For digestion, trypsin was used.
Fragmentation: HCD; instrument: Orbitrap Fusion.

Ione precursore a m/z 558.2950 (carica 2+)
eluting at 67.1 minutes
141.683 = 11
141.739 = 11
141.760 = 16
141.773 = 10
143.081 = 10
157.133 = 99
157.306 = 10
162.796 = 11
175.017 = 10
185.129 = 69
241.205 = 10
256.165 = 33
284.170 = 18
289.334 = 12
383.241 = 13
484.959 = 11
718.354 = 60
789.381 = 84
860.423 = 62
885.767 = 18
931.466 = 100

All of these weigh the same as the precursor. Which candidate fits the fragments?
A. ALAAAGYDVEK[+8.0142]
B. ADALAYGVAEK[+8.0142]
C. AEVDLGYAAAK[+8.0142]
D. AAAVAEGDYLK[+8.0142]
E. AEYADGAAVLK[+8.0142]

A

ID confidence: 0.99
Marked peaks: int(AA) 143.081; a2 157.133; b2 185.129; b3 256.165; y2 284.170; y3 383.241; y6 718.354; y7 789.381; y8 860.423; y9 931.466